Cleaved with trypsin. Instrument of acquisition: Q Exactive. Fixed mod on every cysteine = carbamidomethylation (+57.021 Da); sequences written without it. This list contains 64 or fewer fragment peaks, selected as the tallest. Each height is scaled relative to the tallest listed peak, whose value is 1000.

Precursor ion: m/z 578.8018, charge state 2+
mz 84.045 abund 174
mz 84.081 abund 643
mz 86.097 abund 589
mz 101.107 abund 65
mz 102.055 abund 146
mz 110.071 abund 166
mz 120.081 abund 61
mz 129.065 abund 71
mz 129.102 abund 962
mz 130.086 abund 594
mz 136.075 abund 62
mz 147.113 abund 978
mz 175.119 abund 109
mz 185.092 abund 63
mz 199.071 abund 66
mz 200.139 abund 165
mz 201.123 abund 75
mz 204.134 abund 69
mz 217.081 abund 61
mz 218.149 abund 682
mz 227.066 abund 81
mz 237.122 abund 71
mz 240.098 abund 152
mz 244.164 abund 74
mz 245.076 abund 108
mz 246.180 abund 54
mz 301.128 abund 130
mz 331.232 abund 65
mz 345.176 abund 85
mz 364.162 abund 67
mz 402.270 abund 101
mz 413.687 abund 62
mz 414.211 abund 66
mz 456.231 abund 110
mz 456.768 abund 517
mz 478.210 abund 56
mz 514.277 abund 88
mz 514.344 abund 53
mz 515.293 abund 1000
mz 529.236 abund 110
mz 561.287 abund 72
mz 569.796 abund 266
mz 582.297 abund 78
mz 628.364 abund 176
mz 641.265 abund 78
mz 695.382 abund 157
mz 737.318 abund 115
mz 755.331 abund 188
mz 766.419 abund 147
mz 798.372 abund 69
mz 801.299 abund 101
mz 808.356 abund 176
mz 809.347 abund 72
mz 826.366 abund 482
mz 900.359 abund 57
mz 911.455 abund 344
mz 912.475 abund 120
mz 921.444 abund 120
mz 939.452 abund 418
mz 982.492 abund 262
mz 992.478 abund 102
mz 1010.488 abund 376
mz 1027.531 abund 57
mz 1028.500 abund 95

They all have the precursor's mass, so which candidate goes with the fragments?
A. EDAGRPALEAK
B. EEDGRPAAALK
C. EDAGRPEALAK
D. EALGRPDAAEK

The answer is EDAGRPEALAK, option C. Matching the b and y ions to the spectrum gives 9 for A, 8 for B, 14 for C and 3 for D.

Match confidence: 99%
Annotation: Imm-E-H2O (84.045), Imm-K-NH3 (84.081), Imm-L/I (86.097), Imm-K (101.107), a1 (102.055), AG internal (129.065), y1-H2O (129.102), y1-NH3 (130.086), y1 (147.113), y2-H2O (200.139), y2-NH3 (201.123), a2 (217.081), y2 (218.149), b2-H2O (227.066), b2 (245.076), y3 (331.232), y4 (402.270), b8++ (413.687), y9++ (456.768), y10++ (514.277), b5 (529.236), parent-H2O++ (569.796), y6 (628.364), b7-H2O (737.318), b7 (755.331), a8 (798.372), b8-H2O (808.356), b8-NH3 (809.347), b8 (826.366), a9 (911.455), b9-H2O (921.444), b9 (939.452), a10 (982.492), b10-H2O (992.478), b10 (1010.488)